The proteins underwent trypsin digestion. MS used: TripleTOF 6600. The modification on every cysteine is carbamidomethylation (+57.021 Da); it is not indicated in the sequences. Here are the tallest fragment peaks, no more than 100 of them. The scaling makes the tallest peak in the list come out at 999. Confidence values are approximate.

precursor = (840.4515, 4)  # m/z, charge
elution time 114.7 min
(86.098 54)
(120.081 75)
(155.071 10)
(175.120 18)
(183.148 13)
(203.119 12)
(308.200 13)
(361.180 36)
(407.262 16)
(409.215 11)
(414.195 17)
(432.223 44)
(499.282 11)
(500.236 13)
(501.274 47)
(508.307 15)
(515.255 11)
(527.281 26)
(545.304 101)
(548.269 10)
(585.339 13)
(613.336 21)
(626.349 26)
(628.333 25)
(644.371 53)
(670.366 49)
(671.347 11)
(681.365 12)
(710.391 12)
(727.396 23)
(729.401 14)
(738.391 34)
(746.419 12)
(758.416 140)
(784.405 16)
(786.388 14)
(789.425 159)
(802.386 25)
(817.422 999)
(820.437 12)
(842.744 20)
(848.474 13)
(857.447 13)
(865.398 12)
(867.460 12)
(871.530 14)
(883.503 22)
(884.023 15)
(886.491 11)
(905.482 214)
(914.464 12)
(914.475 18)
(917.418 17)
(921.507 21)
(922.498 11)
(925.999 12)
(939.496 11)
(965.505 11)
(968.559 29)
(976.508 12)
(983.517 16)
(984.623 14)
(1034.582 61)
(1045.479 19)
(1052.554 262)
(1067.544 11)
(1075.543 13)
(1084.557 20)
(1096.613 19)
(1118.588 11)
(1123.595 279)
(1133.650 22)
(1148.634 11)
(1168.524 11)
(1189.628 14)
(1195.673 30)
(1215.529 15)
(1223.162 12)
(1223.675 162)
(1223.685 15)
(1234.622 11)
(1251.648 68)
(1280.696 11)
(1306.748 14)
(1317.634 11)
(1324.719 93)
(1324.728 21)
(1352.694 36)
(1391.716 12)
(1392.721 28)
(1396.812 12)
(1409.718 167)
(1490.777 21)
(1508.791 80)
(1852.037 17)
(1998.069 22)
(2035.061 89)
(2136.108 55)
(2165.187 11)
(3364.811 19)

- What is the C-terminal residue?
  Arginine, i.e. R.

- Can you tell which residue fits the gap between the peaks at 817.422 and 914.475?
  Spacing 97.053 -> proline (P), residue mass 97.053.

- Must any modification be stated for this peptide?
  No, nothing to report.

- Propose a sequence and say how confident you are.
  1) VREDLGFPPLVTPTSQIVGTQAFFNVLAGER	99%

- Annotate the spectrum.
  m/z 817.422: b7
m/z 1123.595: y10
m/z 1052.554: y9
m/z 905.482: y8
m/z 1409.718: y13
m/z 1223.675: b11
m/z 789.425: a7
m/z 758.416: y7
m/z 545.304: y5
m/z 2035.061: y19
m/z 1508.791: y14
m/z 120.081: b2-NH3^2
m/z 1251.648: y11
m/z 2136.108: y20
m/z 86.098: immonium L/I
m/z 644.371: y6
m/z 432.223: y4
m/z 1352.694: y12
m/z 361.180: y3
m/z 626.349: int. PTSQIV
m/z 527.281: int. PTSQI
m/z 1490.777: y14-H2O
m/z 613.336: b5
m/z 1324.728: b12
m/z 175.120: y1
m/z 914.475: b8
m/z 585.339: a5
m/z 308.200: int. PPL
m/z 1223.162: y23^2
m/z 925.999: b17^2
m/z 1391.716: y13-H2O
m/z 409.215: b7^2
m/z 1118.588: b21^2
m/z 1234.622: y11-NH3

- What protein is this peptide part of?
  2-oxoglutarate carboxylase large subunit (cfiA, A0A5E7JA51), residues 328 to 358; it is shared, with other genes numbering 19.

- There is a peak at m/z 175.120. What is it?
  Peak at m/z 175.120, assigned y1: the last residue (R), charge 1+.

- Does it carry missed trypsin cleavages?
  1 in total, after R2.